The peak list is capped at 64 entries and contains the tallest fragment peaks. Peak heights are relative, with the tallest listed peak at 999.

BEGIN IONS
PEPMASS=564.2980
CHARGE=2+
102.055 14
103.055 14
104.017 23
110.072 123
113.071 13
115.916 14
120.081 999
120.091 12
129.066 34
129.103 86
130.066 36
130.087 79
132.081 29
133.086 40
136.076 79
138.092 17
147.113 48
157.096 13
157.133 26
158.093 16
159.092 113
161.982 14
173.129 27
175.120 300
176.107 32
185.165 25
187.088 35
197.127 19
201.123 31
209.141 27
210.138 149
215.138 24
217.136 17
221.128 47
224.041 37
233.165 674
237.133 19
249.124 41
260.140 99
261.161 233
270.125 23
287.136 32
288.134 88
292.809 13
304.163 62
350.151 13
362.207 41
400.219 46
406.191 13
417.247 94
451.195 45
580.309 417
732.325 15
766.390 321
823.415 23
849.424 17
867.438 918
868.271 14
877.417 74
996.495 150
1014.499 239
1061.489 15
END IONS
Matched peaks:
175.120 → y1 +R
304.163 → y2 +E
417.247 → y3 +L
580.309 → y4 +Y
766.390 → y5 +W
867.438 → y6 +T
1014.499 → y7 +F
261.161 → b2 +IF
362.207 → b3 +T
158.093 → y1-NH3
287.136 → y2-NH3
400.219 → y3-NH3
849.424 → y6-H2O
996.495 → y7-H2O
233.165 → a2
221.128 → internal-FT-CO
249.124 → internal-FT
260.140 → internal-TW-CO
270.125 → internal-TW-H2O
288.134 → internal-TW
350.151 → internal-WY
451.195 → internal-TWY
102.055 → immonium E
120.081 → immonium F
136.076 → immonium Y
159.092 → immonium W
Assignment: IFTWYLER (secure)
Modifications: none
Mass error: +0.3 ppm
Cleavages seen: 7 of 7

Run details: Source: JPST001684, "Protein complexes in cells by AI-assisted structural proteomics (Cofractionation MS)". Species of origin: Bacillus subtilis subsp. subtilis str. 168. Recorded for this sample: strain: 168. The digestion used trypsin. MS used: Q Exactive.